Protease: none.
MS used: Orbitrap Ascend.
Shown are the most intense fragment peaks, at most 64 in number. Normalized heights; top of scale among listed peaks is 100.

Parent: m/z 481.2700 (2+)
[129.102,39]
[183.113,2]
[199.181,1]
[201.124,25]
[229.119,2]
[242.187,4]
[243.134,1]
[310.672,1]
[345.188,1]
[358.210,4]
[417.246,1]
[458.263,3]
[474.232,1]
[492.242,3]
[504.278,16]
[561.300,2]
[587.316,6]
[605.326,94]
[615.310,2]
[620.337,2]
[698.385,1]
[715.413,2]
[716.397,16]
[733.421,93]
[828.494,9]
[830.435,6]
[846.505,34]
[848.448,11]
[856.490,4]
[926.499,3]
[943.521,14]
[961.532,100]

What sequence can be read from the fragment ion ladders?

The precursor appears at m/z 481.2700 with charge 2+; its neutral mass is 960.525 Da.

y series, read from the C-terminus, starting from water plus a proton (19.018):
y 417.246: +398.228 = a stretch that the mass alone does not identify
y 504.278: +87.032 = S
y 605.326: +101.048 = T
y 733.421: +128.095 = K
y 846.505: +113.084 = L/I
From: last y ion; to: whole peptide (MH+); difference: 115.03 = D

b ladder from the N-terminus, baseline proton = 1.007:
b2 229.119: +228.112 = perhaps D + L/I, or E + V, or M + P (order unknown)
b4 458.263: +229.144 = perhaps K + T (order unknown)
b 830.435: +372.172 = tentatively W + W
From: last b ion; to: whole peptide (MH+ - H2O); difference: 113.09 = L/I

The complement of y 417.246 lies 285.14 from b 830.435: perhaps E + R, or V + W (order unknown)

Reading, N- to C-terminus: DLKTS{285.14}L (unresolved stretches are given as masses). Leu and Ile weigh the same, so both are written L.

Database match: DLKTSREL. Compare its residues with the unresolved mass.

RE weighs 285.144, for the gap of 285.14.
Total: 960.524 Da calculated, 960.525 Da from the precursor.

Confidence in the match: almost certain
Fragment assignments: 417.246 y3+ | 504.278 y4+ | 605.326 y5+ | 733.421 y6+ | 846.505 y7+ | 229.119 b2+ | 458.263 b4+ | 830.435 b7+ | 243.134 y2-H2O+ | 587.316 y5-H2O+ | 715.413 y6-H2O+ | 716.397 y6-NH3+ | 358.210 y6-H2O++ | 828.494 y7-H2O+ | 201.124 a2+ | 961.532 prec+ | 242.187 internal LK | 345.188 internal TSR | 474.232 internal TSRE